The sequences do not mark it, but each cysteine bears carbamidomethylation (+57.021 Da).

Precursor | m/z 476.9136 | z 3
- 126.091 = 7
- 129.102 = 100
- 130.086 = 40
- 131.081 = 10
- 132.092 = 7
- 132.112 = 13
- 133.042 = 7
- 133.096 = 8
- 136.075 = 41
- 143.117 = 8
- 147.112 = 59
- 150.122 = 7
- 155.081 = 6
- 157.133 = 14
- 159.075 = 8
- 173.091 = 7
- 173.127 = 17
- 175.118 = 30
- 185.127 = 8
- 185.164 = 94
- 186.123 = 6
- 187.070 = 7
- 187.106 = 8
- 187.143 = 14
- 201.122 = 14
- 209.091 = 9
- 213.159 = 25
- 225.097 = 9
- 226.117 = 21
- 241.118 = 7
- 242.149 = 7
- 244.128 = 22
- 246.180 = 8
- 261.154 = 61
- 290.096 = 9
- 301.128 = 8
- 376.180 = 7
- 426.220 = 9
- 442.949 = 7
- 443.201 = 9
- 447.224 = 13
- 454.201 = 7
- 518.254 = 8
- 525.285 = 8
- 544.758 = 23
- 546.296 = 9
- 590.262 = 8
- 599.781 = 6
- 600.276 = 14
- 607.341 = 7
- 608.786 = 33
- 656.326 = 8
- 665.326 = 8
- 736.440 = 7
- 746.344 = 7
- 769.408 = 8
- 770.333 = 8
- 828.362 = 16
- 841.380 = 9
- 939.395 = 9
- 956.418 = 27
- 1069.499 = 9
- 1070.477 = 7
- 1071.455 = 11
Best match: VLQGERPMAADNK
Posterior probability: 0.99
Modified residues: none
Formula: C59H101N19O20S
Precursor error: -0.1 ppm
Intensity explained: 53%
Bond coverage: 8 of 12
Order taken from the database: G4-R6, P7-M8
Ion assignments:
129.102	y1-H2O+
130.086	y1-NH3+
131.081	y2++
147.112	y1+
159.075	int(GE-CO)
185.164	a2+
187.070	int(GE)
213.159	b2+
242.149	int(LQ)
244.128	y2-NH3+
261.154	y2+
376.180	y3+
518.254	y5+
544.758	y10++
599.781	y11-H2O++
600.276	y11-NH3++
608.786	y11++
656.326	y12-H2O++
665.326	y12++
746.344	y7+

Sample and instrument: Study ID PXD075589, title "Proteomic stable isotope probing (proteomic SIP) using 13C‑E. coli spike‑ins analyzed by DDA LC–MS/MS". Benchmarking of proteomic stable isotope probing: peptides from E. coli grown with defined 13C enrichment (2%, 5%, 50%) were spiked into mouse fecal microbiome peptides at 10:1 or 100:1 ratios, in triplicate. The aim was to assess detection and atom% quantification of labeled peptides in a complex community background. Sample conditions: organism: mouse gut microbiome with Escherichia coli spike-in; material: feces peptides spiked with E. coli peptides; treatment: 13C-labeled E. coli peptide spike-in; dose: 50 atom% 13C. Digestion protease: trypsin. Fragment spectra were generated by HCD and measured on Orbitrap Fusion.